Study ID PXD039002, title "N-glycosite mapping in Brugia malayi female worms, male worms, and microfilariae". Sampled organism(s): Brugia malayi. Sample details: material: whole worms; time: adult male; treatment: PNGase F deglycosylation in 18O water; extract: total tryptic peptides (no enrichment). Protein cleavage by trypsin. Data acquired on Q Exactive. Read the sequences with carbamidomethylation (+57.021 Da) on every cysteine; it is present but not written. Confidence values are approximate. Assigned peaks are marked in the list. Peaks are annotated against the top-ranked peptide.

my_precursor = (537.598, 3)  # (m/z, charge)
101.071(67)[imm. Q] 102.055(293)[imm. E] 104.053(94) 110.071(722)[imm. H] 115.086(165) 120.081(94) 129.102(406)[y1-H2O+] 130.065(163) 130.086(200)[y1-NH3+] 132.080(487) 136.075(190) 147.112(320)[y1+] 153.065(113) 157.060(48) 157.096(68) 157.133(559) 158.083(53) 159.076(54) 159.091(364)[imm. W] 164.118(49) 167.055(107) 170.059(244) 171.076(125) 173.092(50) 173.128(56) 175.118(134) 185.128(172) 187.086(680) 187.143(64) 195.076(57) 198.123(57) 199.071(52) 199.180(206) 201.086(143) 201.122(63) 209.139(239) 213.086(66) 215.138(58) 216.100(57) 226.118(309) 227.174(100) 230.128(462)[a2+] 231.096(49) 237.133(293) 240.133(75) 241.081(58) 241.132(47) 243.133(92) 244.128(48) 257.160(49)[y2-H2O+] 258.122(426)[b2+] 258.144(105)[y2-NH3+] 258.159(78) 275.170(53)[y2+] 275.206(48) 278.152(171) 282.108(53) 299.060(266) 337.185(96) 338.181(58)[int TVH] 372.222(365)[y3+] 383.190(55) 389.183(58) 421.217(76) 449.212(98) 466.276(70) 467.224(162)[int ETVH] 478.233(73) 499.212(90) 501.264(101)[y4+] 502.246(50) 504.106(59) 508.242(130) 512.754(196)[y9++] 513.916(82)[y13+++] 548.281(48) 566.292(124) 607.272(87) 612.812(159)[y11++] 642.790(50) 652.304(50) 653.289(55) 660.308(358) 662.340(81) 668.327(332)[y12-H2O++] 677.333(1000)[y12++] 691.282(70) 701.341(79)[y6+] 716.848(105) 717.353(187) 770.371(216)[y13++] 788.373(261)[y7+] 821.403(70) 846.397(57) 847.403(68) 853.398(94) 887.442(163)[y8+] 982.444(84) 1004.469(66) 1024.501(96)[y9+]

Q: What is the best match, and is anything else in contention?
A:
1. AWETVHVSAEEPQK [0.99]